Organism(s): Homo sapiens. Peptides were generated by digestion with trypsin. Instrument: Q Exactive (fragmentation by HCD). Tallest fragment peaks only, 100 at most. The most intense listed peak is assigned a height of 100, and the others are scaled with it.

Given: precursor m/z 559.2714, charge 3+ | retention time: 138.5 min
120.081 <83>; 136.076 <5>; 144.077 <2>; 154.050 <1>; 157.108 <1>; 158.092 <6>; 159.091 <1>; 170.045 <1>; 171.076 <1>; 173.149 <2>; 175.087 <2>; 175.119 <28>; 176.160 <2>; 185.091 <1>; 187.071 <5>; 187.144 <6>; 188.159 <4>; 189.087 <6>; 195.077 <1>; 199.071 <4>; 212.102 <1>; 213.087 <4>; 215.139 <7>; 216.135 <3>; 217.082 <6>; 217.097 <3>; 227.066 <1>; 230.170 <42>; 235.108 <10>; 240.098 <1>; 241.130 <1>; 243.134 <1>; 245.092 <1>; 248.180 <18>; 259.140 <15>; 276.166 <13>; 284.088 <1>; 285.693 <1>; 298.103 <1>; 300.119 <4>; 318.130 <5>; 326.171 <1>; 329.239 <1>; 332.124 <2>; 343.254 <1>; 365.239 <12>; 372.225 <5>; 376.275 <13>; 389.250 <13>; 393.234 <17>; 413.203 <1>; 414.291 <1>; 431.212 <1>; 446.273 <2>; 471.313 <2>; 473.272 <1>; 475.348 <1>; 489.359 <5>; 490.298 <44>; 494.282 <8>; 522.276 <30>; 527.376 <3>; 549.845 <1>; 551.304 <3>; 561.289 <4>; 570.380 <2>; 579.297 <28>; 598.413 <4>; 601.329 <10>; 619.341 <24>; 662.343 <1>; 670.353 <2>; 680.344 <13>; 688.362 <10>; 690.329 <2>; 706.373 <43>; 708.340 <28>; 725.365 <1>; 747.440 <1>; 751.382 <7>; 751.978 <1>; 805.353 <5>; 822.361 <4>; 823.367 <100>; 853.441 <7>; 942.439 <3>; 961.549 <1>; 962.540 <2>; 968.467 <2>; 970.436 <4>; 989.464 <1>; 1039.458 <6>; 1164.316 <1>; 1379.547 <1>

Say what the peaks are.
120.081 = immonium F, 136.076 = immonium Y, 157.108 = y1-H2O, 158.092 = y1-NH3, 175.119 = y1, 187.071 = EG internal, 187.144 = TL-CO internal, 189.087 = SE-CO internal, 199.071 = SE-H2O internal, 215.139 = TL internal, 217.082 = SE internal, 217.097 = FS-H2O internal, 230.170 = tag ion, 235.108 = FS internal, 259.140 = y2-NH3, 276.166 = y2, 300.119 = SET-H2O internal, 318.130 = SET internal, 365.239 = a1, 372.225 = y3-NH3, 389.250 = y3, 393.234 = b1, 431.212 = SETL internal, 473.272 = y4-NH3, 490.298 = y4, 494.282 = a2, 522.276 = b2, 551.304 = a3, 561.289 = b3-H2O, 579.297 = b3, 601.329 = y5-H2O, 619.341 = y5, 680.344 = a4, 688.362 = y6-H2O, 690.329 = b4-H2O, 706.373 = y6, 708.340 = b4, 805.353 = b5-H2O, 823.367 = b5, 853.441 = y7, 942.439 = a6, 968.467 = y8, 970.436 = b6, 1039.458 = b7-H2O

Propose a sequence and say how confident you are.
(tmt)-YEGEDFSETLTR
ID confidence: 0.99

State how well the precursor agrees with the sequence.
The calculated m/z is 559.2719, so the error is -1.0 ppm.